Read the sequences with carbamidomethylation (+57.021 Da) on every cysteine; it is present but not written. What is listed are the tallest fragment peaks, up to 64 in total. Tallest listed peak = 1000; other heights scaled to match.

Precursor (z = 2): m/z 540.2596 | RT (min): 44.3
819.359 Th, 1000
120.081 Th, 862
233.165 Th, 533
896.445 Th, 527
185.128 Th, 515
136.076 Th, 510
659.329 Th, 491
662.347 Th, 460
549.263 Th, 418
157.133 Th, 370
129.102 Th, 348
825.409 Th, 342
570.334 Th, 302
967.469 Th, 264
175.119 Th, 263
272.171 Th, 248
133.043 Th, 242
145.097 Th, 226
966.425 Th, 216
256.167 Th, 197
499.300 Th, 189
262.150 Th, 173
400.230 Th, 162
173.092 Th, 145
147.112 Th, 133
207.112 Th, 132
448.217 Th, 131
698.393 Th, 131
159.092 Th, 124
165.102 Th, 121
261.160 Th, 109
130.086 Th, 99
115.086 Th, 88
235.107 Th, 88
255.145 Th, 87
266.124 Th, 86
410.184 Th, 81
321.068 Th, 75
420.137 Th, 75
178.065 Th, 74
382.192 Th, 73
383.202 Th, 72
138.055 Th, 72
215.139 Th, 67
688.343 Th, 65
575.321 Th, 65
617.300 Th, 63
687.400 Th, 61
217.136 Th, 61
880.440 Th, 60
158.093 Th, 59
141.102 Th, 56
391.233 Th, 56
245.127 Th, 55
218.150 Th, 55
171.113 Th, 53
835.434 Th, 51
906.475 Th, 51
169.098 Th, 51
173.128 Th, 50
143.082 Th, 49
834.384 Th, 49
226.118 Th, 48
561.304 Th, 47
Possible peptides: {"LFCCVQPR": "99%"}
Calculated monoisotopic mass: 1078.5052 Da | Error: -0.5 ppm | Source protein: Pantothenate synthetase (panC, Q1LJM9) | Measured neutral mass: 1078.505 Da | Stretches of unproven order: none
Assignments:
m/z 120.081: imm F
m/z 133.043: imm C(cam)
m/z 158.093: y1-NH3
m/z 175.119: y1
m/z 233.165: a2
m/z 255.145: y2-NH3
m/z 261.160: b2
m/z 272.171: y2
m/z 383.202: y3-NH3
m/z 400.230: y3
m/z 410.184: y6(2+)
m/z 420.137: internal CCV
m/z 499.300: y4
m/z 659.329: y5
m/z 819.359: y6
m/z 966.425: y7
Likely also present: LAAYLTGESR, charge 2, m/z 540.79; its peaks: b2 185.128, b3 256.167, y2 262.150, y4 448.217, y5 549.263, y6 662.347, y7 825.409, y8 896.445

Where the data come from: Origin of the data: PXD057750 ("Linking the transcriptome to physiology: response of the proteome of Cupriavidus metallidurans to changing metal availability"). Origin (species): Cupriavidus metallidurans CH34. The sample: medium: Tris-buffered mineral salt medium with sodium gluconate. Cleaved with trypsin. Instrument: Orbitrap Exploris 480 (fragmentation by HCD).